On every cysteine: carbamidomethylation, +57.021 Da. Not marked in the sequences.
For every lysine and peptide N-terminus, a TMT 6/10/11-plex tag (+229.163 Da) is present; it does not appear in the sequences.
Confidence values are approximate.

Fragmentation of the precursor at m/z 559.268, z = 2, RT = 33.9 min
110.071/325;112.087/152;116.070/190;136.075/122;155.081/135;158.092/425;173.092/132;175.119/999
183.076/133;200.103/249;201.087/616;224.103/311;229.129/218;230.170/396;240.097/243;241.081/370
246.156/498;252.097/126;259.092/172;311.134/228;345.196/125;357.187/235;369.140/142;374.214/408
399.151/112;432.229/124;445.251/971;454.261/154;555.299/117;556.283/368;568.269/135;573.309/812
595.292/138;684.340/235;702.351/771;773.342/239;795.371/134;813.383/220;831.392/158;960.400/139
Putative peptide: DSYSSSSR (very high, 99%)
Calculated mass: 1116.5250 Da | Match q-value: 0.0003 | Residues whose order the peaks leave open: none
Peak assignments: y1 175.119 | y1-17 158.092 | tag ion 230.170 | y7 773.342 | immonium R-17 112.087 | b3 595.292 | b1 345.196 | b2 432.229 | immonium Y 136.075

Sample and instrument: The sample analysed here came from Homo sapiens. Protease: trypsin. Data were collected on Q Exactive.